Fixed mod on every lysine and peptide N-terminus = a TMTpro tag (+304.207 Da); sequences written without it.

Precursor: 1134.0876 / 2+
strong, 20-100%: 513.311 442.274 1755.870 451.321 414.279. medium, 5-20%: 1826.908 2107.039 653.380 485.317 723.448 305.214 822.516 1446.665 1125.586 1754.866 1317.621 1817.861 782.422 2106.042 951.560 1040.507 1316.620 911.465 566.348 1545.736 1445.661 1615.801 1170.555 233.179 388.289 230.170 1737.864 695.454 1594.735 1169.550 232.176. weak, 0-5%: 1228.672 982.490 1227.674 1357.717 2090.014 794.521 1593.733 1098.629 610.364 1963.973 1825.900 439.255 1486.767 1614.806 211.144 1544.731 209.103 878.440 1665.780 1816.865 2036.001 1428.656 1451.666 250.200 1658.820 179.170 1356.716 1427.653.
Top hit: HAPLVEFEEEESDK
Probability: 99%
Formula: C88[13C]14H157N19[15N]4O34 | Calculated mass: 2266.1614 Da | Matched intensity: 70% | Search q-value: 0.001 | Protein match: Methylcrotonoyl-CoA carboxylase subunit alpha, mitochondrial (Mccc1, Q99MR8) | Protein positions: 704-717 | Organism: Mus musculus
Ion assignments:
  451.32 y_1
  566.35 y_2
  653.38 y_3
  782.42 y_4
  911.47 y_5
  1040.51 y_6
  1169.55 y_7
  1316.62 y_8
  1445.66 y_9
  1544.73 y_10
  1754.87 y_12
  1825.90 y_13
  442.27 b_1
  513.31 b_2
  610.36 b_3
  723.45 b_4
  822.52 b_5
  951.56 b_6
  1098.63 b_7
  1227.67 b_8
  1356.72 b_9
  1614.81 b_11
  1816.87 b_13
  1427.65 y_9-H2O
  414.28 a_1
  485.32 a_2
  695.45 a_4
  794.52 a_5
  1125.59 p-NH3^2+
  211.14 int(PL)
  439.26 int(PLVE)
  305.21 intact tag
  1170.56 y_7 isotope
  1228.67 b_8 isotope
  1317.62 y_8 isotope
  1428.66 y_9-H2O isotope

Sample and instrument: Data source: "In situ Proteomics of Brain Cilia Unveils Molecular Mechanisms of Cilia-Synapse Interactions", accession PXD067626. The sample was prepared from Mus musculus. Conditions of this sample: extract: streptavidin-enriched biotinylated proteins; fraction: fraction 2. Proteins were digested with trypsin. The fragmentation method was HCD.